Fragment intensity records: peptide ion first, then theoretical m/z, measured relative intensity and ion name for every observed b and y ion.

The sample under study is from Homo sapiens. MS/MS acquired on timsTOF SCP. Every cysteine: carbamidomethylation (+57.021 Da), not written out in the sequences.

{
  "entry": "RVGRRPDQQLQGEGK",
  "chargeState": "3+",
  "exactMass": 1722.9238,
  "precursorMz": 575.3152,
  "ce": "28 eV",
  "m_z": [419.244,518.257,603.844,628.323,631.341,667.874,696.384,760.906,784.419,789.416,887.458,1099.538],
  "abundance": [86,55,100,57,36,50,59,67,73,28,46,12],
  "label": ["b7^2","y5","b10^2","y11^2","y6","b11^2","b12^2","b13^2","y14^2","b14^2","y8","y10"]
}

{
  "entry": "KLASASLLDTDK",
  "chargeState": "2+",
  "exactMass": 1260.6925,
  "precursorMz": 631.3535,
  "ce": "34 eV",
  "m_z": [262.140,313.223,363.187,400.255,471.293,478.214,591.298,671.409,704.383,784.493,791.415,862.452,899.520,949.484,1000.567,1020.521,1115.594,1133.605],
  "abundance": [74,56,36,53,82,32,100,44,39,52,70,40,23,46,43,50,55,29],
  "label": ["y2","b3","y3","b4","b5","y4","y5","b7","y6","b8","y7","y8","b9","y9","b10","y10","b11","y11"]
}

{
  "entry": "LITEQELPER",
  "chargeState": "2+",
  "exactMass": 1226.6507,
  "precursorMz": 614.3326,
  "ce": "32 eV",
  "m_z": [227.175,304.162,328.223,401.214,457.266,514.298,585.324,643.341,714.367,771.400,900.442,1001.490,1114.574],
  "abundance": [45,48,53,72,73,79,32,81,69,100,57,64,30],
  "label": ["b2","y2","b3","y3","b4","y4","b5","y5","b6","y6","y7","y8","y9"]
}

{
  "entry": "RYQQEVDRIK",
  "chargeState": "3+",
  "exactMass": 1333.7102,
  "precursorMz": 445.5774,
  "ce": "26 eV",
  "m_z": [260.197,266.166,288.648,315.700,320.172,353.169,416.298,444.251,448.230,508.280,531.325,538.268,576.289,594.810,630.393,705.331,759.436,804.400,887.495,919.427],
  "abundance": [10,12,15,25,27,22,18,19,100,14,89,35,37,19,13,23,57,4,11,11],
  "label": ["y2","y4^2","b4^2","y5^2","b2","b5^2","y3","y7^2","b3","y8^2","y4","b8^2","b4","b9^2","y5","b5","y6","b6","y7","b7"]
}

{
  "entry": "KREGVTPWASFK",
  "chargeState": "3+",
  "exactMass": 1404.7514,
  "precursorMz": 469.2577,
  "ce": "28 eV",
  "m_z": [294.181,336.195,368.195,381.213,384.722,452.250,468.253,471.267,561.285,570.336,630.330,638.330,639.336,671.383,735.382,836.430],
  "abundance": [45,59,74,28,34,24,28,23,28,79,28,43,30,34,100,26],
  "label": ["y2","b6^2","y6^2","y3","b7^2","y4","y8^2","b4","y10^2","b5","b11^2","y5","y11^2","b6","y6","y7"]
}

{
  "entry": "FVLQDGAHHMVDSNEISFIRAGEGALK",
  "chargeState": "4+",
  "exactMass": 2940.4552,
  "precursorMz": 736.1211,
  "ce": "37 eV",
  "m_z": [247.144,360.228,388.255,401.233,531.309,618.303,631.367,731.372,1106.052,1148.642],
  "abundance": [87,54,60,20,100,78,81,57,71,65],
  "label": ["b2","b3","y4","y8^2","y10^2","b11^2","y12^2","b7","y20^2","y11"]
}

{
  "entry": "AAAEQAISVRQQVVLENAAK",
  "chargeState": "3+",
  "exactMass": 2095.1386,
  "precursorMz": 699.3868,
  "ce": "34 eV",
  "m_z": [289.187,323.182,343.161,372.716,403.230,471.220,486.280,532.273,542.257,563.304,627.333,628.359,645.357,655.341,677.894,721.410,742.373,744.425,777.952,813.470,841.441,843.493,877.500,942.021,971.552,977.539,1099.611,1253.660],
  "abundance": [46,30,74,35,58,63,49,35,59,17,32,53,50,44,60,75,58,33,52,93,58,24,100,54,49,55,21,4],
  "label": ["y3","y6^2","b4","y7^2","y4","b5","y9^2","y5","b6","b11^2","b12^2","y11^2","y6","b7","y12^2","y13^2","b8","y7","y14^2","y15^2","b9","y8","y16^2","y17^2","y9","y18^2","y10","b12"]
}

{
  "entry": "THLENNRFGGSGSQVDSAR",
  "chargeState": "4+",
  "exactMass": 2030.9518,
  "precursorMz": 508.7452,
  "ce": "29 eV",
  "m_z": [239.114,333.188,352.198,433.217,448.215,481.241,547.283,563.773,607.289,635.800,662.324,675.342,719.345,743.345],
  "abundance": [32,100,37,56,46,30,18,38,36,33,18,9,23,31],
  "label": ["b2","y3","b3","b7^2","y4","b4","y5","b10^2","b11^2","b12^2","y13^2","y6","y14^2","b14^2"]
}

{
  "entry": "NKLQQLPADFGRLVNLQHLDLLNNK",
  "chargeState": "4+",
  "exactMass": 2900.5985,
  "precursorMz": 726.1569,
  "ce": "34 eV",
  "m_z": [261.156,356.229,363.219,483.772,488.283,716.394,725.430,829.478,966.537,1089.095],
  "abundance": [86,100,86,99,94,30,88,55,57,83],
  "label": ["y2","b3","b6^2","y8^2","y4","y6","b6","y7","y8","y19^2"]
}

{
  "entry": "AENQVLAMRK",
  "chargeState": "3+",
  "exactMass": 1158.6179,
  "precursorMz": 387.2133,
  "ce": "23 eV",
  "m_z": [253.149,303.214,315.130,423.255,434.254,443.188,480.276,505.292,542.257,544.798,618.376,655.341,717.444,845.503,959.545],
  "abundance": [27,14,30,27,11,15,27,75,40,36,100,23,35,26,8],
  "label": ["y4^2","y2","b3","y7^2","y3","b4","y8^2","y4","b5","y9^2","y5","b6","y6","y7","y8"]
}

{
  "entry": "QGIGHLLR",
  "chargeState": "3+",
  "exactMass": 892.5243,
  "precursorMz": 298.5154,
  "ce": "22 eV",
  "m_z": [269.677,288.203,298.187,401.287,493.252,538.346],
  "abundance": [65,44,32,100,22,38],
  "label": ["y4^2","y2","y5^2","y3","b5","y4"]
}

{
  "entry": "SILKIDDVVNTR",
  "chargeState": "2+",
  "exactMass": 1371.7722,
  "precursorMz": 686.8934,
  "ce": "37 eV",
  "m_z": [314.207,390.210,489.278,555.386,588.346,670.413,703.373,818.400,931.484,1059.579,1172.663],
  "abundance": [42,62,34,100,34,36,52,58,75,38,27],
  "label": ["b3","y3","y4","b5","y5","b6","y6","y7","y8","y9","y10"]
}